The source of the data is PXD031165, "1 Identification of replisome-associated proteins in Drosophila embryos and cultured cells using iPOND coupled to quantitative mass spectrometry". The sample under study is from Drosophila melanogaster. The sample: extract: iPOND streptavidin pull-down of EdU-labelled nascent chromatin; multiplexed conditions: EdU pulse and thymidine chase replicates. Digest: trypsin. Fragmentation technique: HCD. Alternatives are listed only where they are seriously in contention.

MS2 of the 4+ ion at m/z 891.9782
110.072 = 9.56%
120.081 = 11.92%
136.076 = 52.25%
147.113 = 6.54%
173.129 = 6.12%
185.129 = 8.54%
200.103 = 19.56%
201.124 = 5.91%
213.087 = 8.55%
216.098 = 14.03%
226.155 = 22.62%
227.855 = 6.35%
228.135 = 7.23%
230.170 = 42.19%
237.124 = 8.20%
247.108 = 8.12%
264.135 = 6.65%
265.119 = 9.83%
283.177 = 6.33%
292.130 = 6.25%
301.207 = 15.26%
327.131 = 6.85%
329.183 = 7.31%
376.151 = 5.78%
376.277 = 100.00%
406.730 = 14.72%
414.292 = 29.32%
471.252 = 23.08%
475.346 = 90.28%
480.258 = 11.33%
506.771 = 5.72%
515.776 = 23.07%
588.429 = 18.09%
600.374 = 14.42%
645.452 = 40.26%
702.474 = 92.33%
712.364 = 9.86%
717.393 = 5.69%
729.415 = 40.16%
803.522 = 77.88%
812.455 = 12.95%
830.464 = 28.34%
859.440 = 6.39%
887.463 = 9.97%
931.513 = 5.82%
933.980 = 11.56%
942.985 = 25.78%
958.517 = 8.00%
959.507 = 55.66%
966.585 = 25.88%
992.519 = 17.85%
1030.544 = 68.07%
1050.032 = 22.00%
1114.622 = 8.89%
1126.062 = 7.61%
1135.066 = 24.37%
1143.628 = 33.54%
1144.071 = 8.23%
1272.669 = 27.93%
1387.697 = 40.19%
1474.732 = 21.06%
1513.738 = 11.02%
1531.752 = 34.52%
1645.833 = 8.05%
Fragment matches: 376.277 [y1+], 475.346 [y2+], 588.429 [y3+], 645.452 [y4+], 702.474 [y5+], 803.522 [y6+], 966.585 [y7+], 185.129 [b2+], 942.985 [b15++], 992.519 [b16++], 1050.032 [b17++], 1144.071 [b19++], 933.980 [b15-H2O++], 1135.066 [b19-H2O++], 173.129 [int SI-CO], 200.103 [int AQ], 201.124 [int SI], 216.098 [int TGG], 228.135 [int QV], 237.124 [int YT-CO], 247.108 [int YT-H2O], 264.135 [int QY-CO], 265.119 [int YT], 292.130 [int QY], 329.183 [int TGGL], 136.076 [immonium Y], 230.170 [cleaved tag]
Rank 1: AIWETEALEDSGPK(tmt)QVDTSIAQYTGGLVK(tmt)
Certainty: high
Formula: C153[13C]8H256N36[15N]2O52 | Error: +2.0 ppm | Cleavages seen: 12 of 28 | Protein match: Mitochondrial-processing peptidase subunit alpha (Mppa, Q7K3W2) | Location: 303-331 | Species: Drosophila melanogaster | Neutral mass: 3563.884 Da